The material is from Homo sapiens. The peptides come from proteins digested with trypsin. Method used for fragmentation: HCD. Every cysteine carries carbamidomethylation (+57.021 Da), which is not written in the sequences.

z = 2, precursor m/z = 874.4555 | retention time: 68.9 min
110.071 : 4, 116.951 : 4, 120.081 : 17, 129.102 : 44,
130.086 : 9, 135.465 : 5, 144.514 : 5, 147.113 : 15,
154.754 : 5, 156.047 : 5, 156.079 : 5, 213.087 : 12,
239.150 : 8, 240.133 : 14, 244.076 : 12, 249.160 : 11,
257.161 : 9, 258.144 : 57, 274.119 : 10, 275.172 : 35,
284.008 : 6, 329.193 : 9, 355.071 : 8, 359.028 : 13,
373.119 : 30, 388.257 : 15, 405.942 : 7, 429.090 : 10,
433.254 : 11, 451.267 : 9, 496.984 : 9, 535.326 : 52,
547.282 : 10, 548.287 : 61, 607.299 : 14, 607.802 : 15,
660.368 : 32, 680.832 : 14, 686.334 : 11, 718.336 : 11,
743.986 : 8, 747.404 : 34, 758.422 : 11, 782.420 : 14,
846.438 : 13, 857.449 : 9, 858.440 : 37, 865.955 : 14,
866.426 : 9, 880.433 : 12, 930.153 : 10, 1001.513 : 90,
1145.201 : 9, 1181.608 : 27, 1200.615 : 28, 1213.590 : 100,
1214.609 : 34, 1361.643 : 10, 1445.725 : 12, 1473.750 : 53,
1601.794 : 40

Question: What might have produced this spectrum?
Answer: YLRDPLDQPDFLQK
Probability correct: 99%
Other candidates: none

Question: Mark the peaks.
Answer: Imm-F = 120.081, y1-H2O = 129.102, y1-NH3 = 130.086, y1 = 147.113, internal-DP = 213.087, a2 = 249.160, y2-H2O = 257.161, y2-NH3 = 258.144, y2 = 275.172, y3 = 388.257, b3 = 433.254, y4 = 535.326, b4 = 548.287, b10++ = 607.299, b10++ isotope = 607.802, b11++ = 680.832, y6 = 747.404, b6 = 758.422, y7-H2O = 857.449, y7-NH3 = 858.440, precursor-NH3++ = 865.955, b8 = 1001.513, y10 = 1200.615, b10 = 1213.590, b12 = 1473.750, b13 = 1601.794